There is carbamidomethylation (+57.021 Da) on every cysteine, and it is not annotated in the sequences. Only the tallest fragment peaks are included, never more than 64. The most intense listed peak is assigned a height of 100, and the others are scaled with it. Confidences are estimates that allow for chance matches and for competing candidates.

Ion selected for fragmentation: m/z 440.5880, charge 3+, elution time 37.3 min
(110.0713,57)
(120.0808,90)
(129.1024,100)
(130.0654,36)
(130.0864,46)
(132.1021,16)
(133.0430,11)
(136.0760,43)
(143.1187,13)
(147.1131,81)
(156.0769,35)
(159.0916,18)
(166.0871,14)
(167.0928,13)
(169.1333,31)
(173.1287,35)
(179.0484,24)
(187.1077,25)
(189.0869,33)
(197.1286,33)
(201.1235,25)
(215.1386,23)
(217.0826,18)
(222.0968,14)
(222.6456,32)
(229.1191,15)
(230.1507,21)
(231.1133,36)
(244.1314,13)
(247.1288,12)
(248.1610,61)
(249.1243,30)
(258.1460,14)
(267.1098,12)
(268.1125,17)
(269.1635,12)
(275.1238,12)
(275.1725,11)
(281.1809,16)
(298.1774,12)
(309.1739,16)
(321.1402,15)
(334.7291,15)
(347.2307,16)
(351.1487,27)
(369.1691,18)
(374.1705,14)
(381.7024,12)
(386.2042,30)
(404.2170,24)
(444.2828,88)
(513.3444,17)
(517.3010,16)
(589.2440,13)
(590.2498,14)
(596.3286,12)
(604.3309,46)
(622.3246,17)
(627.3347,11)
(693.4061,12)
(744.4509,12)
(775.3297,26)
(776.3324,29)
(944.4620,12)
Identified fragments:
| m/z | ion |
|---|---|
| 120.0808 | imm F |
| 129.1024 | y1-18 |
| 130.0864 | y1-17 |
| 136.0760 | imm Y |
| 147.1131 | y1 |
| 244.1314 | b2 |
| 404.2170 | b6^2 |
| 513.3444 | y5 |
| 596.3286 | y10^2 |
| 627.3347 | b5-17 |
| 944.4620 | b8-17 |
Sequence: KDRPFYPGLVK (confidence 0.50)

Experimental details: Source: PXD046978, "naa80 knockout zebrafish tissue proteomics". The origin of the sample is Danio rerio. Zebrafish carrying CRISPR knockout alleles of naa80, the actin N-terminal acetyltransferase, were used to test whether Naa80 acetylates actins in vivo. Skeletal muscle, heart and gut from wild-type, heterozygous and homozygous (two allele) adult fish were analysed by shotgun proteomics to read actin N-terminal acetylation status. The sample: material: gut; genotype: wild type. Enzyme used for proteolysis: trypsin. MS/MS on Orbitrap Exploris 480, fragmentation by HCD.